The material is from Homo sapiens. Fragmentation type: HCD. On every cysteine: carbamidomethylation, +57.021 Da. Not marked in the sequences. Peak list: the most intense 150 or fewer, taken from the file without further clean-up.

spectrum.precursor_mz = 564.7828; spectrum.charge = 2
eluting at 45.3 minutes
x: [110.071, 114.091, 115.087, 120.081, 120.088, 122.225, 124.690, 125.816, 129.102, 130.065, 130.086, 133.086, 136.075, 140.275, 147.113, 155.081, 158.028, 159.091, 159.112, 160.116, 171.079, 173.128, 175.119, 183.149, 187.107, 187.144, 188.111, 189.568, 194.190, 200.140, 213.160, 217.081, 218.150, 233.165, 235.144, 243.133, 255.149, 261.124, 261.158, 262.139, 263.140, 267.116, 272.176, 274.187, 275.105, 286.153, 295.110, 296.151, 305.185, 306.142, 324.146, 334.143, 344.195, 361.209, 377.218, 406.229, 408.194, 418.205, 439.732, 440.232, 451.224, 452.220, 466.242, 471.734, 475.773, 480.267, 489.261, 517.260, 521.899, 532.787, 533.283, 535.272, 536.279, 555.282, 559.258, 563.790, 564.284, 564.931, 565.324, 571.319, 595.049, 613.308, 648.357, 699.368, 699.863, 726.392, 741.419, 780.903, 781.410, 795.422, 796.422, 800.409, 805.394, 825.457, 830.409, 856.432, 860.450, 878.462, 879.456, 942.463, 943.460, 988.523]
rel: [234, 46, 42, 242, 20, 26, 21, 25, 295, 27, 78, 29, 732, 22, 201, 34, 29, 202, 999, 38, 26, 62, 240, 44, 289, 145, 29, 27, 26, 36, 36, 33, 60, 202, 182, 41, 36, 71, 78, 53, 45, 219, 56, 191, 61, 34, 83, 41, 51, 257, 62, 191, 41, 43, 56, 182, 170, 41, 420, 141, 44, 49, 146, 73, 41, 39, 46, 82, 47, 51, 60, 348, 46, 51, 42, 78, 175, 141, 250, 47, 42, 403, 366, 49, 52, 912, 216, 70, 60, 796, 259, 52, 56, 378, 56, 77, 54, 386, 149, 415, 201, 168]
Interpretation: SVM[Oxidation]FIETSAK
Confidence: confident
Mods: oxidation on M3
Monoisotopic mass: 1127.5533 Da
From protein: Ras-related protein Rab-6B (RAB6B, Q9NRW1)
Residues: 149-158
Species: Homo sapiens
Precursor neutral mass: 1127.551 Da
Peak assignments: 120.081 = imm(F), 129.102 = y1-H2O, 130.086 = y1-NH3, 147.113 = y1, 159.112 = a2, 160.116 = a2 isotope, 187.107 = b2, 188.111 = b2 isotope, 200.140 = y2-H2O, 218.150 = y2, 305.185 = y3, 334.143 = b3, 406.229 = y4, 408.194 = internal-M[Oxidation]FI, 439.732 = y8-CH4SO 2+, 440.232 = y8-CH4SO 2+ isotope, 471.734 = y8 2+, 517.260 = y5-H2O, 532.787 = parent-CH4SO 2+, 535.272 = y5, 536.279 = y5 isotope, 648.357 = y6, 795.422 = y7, 796.422 = y7 isotope, 878.462 = y8-CH4SO, 942.463 = y8, 943.460 = y8 isotope